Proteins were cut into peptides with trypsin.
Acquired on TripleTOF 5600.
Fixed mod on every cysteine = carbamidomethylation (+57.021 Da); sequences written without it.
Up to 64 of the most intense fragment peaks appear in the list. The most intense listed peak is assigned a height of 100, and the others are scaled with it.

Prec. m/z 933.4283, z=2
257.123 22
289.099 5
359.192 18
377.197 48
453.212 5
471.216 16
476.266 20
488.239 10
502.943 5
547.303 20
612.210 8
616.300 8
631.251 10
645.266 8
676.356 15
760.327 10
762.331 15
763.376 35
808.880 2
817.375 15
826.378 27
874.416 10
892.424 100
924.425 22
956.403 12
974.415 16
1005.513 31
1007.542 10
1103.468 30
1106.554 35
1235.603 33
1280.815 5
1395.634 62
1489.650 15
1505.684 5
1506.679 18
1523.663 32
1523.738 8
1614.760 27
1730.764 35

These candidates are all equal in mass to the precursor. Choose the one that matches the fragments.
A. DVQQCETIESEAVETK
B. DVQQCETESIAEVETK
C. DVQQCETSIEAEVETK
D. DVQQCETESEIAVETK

It's A: DVQQCETIESEAVETK. A count of matched b and y ions gives 17 for A, 12 for B, 12 for C and 12 for D.

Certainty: very high
Peak identities:
int(QQ): 257.123
y3-H2O: 359.192
y3: 377.197
b4-H2O: 453.212
b4: 471.216
y4: 476.266
y5: 547.303
b5: 631.251
y6: 676.356
y7: 763.376
y14-H2O++: 817.375
y14++: 826.378
y8-H2O: 874.416
y8: 892.424
parent-H2O++: 924.425
b8-H2O: 956.403
b8: 974.415
y9: 1005.513
b9: 1103.468
y10: 1106.554
y11: 1235.603
y12: 1395.634
b13: 1489.650
y13-H2O: 1505.684
y13-NH3: 1506.679
y13: 1523.663